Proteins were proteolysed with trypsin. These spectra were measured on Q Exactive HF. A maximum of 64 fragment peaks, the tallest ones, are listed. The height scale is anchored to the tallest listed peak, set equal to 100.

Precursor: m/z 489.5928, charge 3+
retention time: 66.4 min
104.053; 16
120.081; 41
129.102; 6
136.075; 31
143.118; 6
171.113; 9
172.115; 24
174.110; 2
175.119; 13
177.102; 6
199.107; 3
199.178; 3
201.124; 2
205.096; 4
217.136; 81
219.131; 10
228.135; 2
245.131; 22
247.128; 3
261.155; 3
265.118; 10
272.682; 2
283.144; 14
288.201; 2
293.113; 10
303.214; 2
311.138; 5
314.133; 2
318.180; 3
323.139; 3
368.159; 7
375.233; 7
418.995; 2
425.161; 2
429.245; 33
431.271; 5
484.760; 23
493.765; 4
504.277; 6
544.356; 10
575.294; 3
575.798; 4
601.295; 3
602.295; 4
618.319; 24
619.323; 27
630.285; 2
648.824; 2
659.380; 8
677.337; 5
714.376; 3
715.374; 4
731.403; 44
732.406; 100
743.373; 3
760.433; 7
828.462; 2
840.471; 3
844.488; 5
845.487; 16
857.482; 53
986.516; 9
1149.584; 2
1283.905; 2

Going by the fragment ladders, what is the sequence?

Precursor m/z 489.5928 at 3+ works out to 1465.757 Da neutral mass.

y ions, from the C-terminus, starting at water plus a proton (19.018):
y1 175.119: +156.101 = R
y2 303.214: +128.095 = K
y3 431.271: +128.057 = Q
y4 544.356: +113.085 = L/I
y5 659.380: +115.024 = D
y6 760.433: +101.053 = T
y7 857.482: +97.049 = P
y8 986.516: +129.034 = E
y9 1149.584: +163.068 = Y
Spacing between the final y ion and MH+: 317.18 = an open gap

The b series is read from the N-terminus and starts from a proton (1.007):
b2 171.113: +170.106 = a gap, perhaps A + V, or G + L/I
b3 318.180: +147.067 = F

Sequence with mass gaps: [gap 170.106]FYEPTDLQKR. L stands for leucine or isoleucine, which have the same mass.

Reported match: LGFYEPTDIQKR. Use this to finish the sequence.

- LG: calculated 170.106, observed 170.106
The whole peptide comes to 1465.757 Da, against 1465.757 measured.

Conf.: confident
Annotation: 120.081 is immonium F, 136.075 is immonium Y, 143.118 is a2, 171.113 is b2, 175.119 is y1, 272.682 is y4++, 303.214 is y2, 314.133 is int(PTD), 318.180 is b3, 368.159 is int(GFY), 429.245 is y7++, 431.271 is y3, 484.760 is y8-H2O++, 493.765 is y8++, 544.356 is y4, 575.294 is y9++, 575.798 is y9++ isotope, 648.824 is y10++, 659.380 is y5, 677.337 is y11++, 760.433 is y6, 857.482 is y7, 986.516 is y8, 1149.584 is y9
Probable co-eluting peptide: MILNESLR, charge 2, m/z 488.27; its peaks: 245.131 is b2, 288.201 is y2, 375.233 is y3, 504.277 is y4, 601.295 is b5, 618.319 is y5, 731.403 is y6, 844.488 is y7